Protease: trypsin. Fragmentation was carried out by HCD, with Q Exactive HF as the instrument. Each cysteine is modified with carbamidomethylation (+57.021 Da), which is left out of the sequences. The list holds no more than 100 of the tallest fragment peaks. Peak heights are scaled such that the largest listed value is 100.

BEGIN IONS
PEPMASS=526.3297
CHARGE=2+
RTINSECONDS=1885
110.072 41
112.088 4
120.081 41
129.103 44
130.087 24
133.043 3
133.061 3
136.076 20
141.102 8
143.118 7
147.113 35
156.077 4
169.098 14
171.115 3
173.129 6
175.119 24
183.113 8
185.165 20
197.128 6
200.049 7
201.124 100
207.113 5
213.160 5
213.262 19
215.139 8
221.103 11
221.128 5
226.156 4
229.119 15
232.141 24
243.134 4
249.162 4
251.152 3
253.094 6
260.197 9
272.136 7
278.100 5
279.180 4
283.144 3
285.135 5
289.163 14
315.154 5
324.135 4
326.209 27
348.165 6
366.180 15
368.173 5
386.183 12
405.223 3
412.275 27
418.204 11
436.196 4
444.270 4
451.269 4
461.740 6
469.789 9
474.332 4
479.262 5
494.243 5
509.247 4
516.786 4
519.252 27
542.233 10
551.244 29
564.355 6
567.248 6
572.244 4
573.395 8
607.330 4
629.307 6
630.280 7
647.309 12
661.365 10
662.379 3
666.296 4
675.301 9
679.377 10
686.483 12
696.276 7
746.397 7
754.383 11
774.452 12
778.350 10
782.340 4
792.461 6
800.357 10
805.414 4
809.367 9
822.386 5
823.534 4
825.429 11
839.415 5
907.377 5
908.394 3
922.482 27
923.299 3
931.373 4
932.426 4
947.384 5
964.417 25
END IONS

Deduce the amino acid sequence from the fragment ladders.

The precursor at m/z 526.3297, charge 2+, has a neutral mass of 1050.645 Da.

y series, C-terminal residue first, counted from water plus a proton (19.018):
y1 147.113: +128.095 = K
y2 260.197: +113.084 = L/I
y4 474.332: +214.135 = maybe L/I + T; order not shown
y5 573.395: +99.063 = V
y6 686.483: +113.088 = L/I
y7 823.534: +137.051 = H
Last y -> MH+ (whole peptide): 228.12 = maybe D + L/I, or E + V; order not shown

Reading the b ions from the N-terminus, with a proton (1.007) as the start:
b2 229.119: +228.112 = maybe D + L/I, or E + V, or M + P; order not shown
b3 366.180: +137.061 = H
b4 479.262: +113.082 = L/I
b6 679.377: +200.115 = maybe L/I + S, or T + V; order not shown
b7 792.461: +113.084 = L/I
End of the b ladder to MH+ - H2O: 241.18 = maybe K + L/I; order not shown

Given the precursor mass, the b ion at 679.377 and the y ion at 474.332 break bonds that are 101.05 apart: T

Reading, N- to C-terminus: (228.112 Da)HLVTLLK (unresolved stretches are given as masses). L = Leu or Ile.

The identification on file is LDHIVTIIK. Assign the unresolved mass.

228.112 Da is LD, whose residues add up to 228.111.
Total: 1050.644 Da calculated, 1050.645 Da from the precursor.

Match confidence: 0.99
Interpreted peaks:
m/z 110.072: immonium H
m/z 129.103: y1-H2O
m/z 130.087: y1-NH3
m/z 147.113: y1
m/z 201.124: a2
m/z 229.119: b2
m/z 260.197: y2
m/z 348.165: b3-H2O
m/z 366.180: b3
m/z 412.275: y7^2
m/z 444.270: b8-H2O^2
m/z 451.269: a4
m/z 469.789: y8^2
m/z 474.332: y4
m/z 479.262: b4
m/z 573.395: y5
m/z 661.365: b6-H2O
m/z 679.377: b6
m/z 686.483: y6
m/z 774.452: b7-H2O
m/z 792.461: b7
m/z 823.534: y7
Likely interfering peptide: DLTFHGEMQTENR, charge 3, m/z 526.57; its peaks: y1 175.119, y2 289.163, y3 418.204, y4 519.252, y5 647.309, y6 778.350, b7 800.357, y8 964.417